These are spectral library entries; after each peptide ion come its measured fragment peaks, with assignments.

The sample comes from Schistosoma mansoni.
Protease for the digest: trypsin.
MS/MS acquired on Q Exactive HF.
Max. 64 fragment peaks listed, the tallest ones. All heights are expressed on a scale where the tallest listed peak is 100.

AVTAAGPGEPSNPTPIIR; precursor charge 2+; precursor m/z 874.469
127.0865 1 int(GP-CO)
143.1174 3 a2+
145.0969 1 int(TA-CO)
155.0809 4 int(GP)
171.1124 4 b2+
173.0916 2 int(TA)
175.1183 5 y1+
212.1024 1 int(NP)
226.1175 2 int(AGP)
244.1281 3 int(TAA)
254.1492 7 b3-H2O+
271.1760 1 y2-NH3+
272.1600 5 b3+
284.1230 7 int(PGE)
297.1546 2 int(AAGP)
297.1918 1
299.1340 2 int(PSN)
313.1501 1 int(NPT)
315.1654 4
315.2025 1 a4+
325.1861 7 b4-H2O+
341.1439 3 int(GPGE)
343.1967 4 b4+
354.1759 4
372.1877 2
386.2380 1 a5+
393.3510 1
396.2230 1 b5-H2O+
412.1817 1
414.2337 1 b5+
443.2599 2
453.2439 3 b6-H2O+
481.3120 2 y4-NH3+
498.3386 8 y4+
524.2605 2
565.2711 2
582.2530 1 int(PGEPSN)
653.3044 2
696.4373 17 y6+
810.4768 5 y7+
897.5151 4 y8+
977.5424 2 y9-NH3+
994.5663 100 y9+
1105.5979 1 y10-H2O+
1123.6145 6 y10+
1180.6279 7 y11+
1277.6816 43 y12+
1316.6825 1 y13-H2O+
1334.7036 47 y13+
1405.7323 16 y14+
1476.7869 1 y15+
1477.7787 2 y15+ iso1
1573.3999 4
1577.8236 3 y16+
How sure: secure, 99%

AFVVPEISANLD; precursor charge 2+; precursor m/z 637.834
101.0710 2
104.0530 9
120.0806 22 imm. F
129.1021 4
131.0812 3
134.0444 4 y1+
159.0759 5
171.1486 7
173.1279 22
175.1182 6
186.0865 4
191.1174 34 a2+
197.1279 2
199.1072 4
199.1438 2
201.1228 10
219.1122 100 b2+
227.1020 35
228.1335 6
229.1179 2 y2-H2O+
247.1286 9 y2+
247.1429 2
254.1492 3
261.0891 2
273.1188 9 int(SAN)
273.1589 10
312.1912 5
318.1802 64 b3+
326.1697 2 int(VPE)
330.1650 3
340.1856 25 int(PEI)
358.2073 2
361.1714 2 y3+
367.1611 5
369.1759 2
386.2019 11 int(ISAN)
389.2534 5 a4+
399.2704 9
409.2078 8
417.2496 6 b4+
427.2178 8 int(PEIS)
461.2059 2
470.2609 2
473.2812 2
480.2434 7
498.2543 7 int(PEISA)
502.2133 3 y5-NH3+
549.2672 2
567.2774 2
584.3028 3
595.2699 15
604.3279 2
612.2979 23 int(PEISAN)
657.3621 2
661.3431 9
711.3608 2
725.3824 8
748.3712 16
805.3962 4
841.3945 3 y8-NH3+
849.4225 43
858.4166 6 y8+
962.5065 10
1115.5740 4
How sure: secure, 99%

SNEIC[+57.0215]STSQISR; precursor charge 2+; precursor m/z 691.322
99.7629 2
102.0552 1 imm. E
110.0714 1
112.6225 1
115.0503 1
129.1019 2
132.0928 1
133.0428 1 imm. C(cam)
157.0602 3
175.1182 5 y1+
185.0555 8 b2-NH3+
197.1284 2
202.0816 25 b2+
215.1388 1
224.3322 1
226.0814 1 int(NE-H2O)
235.5591 1
242.1128 3
244.0928 1 int(NE)
259.4523 1
262.1503 5 y2+
287.4196 1
303.1280 2 a3+
303.3878 2
313.1144 2 b3-H2O+
314.0970 9 b3-NH3+
314.7626 1
319.1607 3
331.1237 28 b3+
375.2323 1 y3+
381.1761 2
394.3883 2
396.2692 1
399.1874 2
427.1808 2 b4-NH3+
439.7993 1
444.2071 3 b4+
491.0192 2
508.0721 1
590.3242 7 y5+
633.2775 1
778.4022 28 y7+
920.4229 3 y8-H2O+
921.4075 3 y8-NH3+
938.4332 100 y8+
1051.5156 33 y9+
1162.5579 3 y10-H2O+
1245.5017 2
How sure: secure, 99%